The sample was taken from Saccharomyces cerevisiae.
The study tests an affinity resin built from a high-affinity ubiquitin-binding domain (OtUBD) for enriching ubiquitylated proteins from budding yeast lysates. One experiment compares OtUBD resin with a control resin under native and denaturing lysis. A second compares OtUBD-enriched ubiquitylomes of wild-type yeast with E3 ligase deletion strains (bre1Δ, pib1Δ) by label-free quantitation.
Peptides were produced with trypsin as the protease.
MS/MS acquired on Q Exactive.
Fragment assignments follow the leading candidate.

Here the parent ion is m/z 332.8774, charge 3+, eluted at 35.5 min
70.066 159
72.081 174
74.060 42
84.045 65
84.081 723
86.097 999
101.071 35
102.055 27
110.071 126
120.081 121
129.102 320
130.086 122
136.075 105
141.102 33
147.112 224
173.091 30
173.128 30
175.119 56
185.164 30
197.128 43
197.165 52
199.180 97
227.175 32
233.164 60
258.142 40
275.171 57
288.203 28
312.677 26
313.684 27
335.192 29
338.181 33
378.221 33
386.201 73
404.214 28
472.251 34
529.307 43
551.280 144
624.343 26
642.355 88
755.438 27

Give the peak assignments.
74.060 (y1++), 84.081 (imm(K-NH3)), 86.097 (imm(L/I)), 110.071 (imm(H)), 129.102 (y1-H2O+), 130.086 (y1-NH3+), 147.112 (y1+), 312.677 (y6-H2O++), 335.192 (y3+), 378.221 (y7++), 472.251 (y4+), 624.343 (y6-H2O+), 642.355 (y6+), 755.438 (y7+)

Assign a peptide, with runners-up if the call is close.
1. KILGIHTSK [0.99]

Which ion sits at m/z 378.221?
m/z 378.221 corresponds to y7++, i.e. the last 7 residues (LGIHTSK), charge 2+.

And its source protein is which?
26S proteasome regulatory subunit 4 homolog (RPT2, P40327), residues 360 to 368.

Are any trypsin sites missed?
Yes, 1; the enzyme did not cut after K1.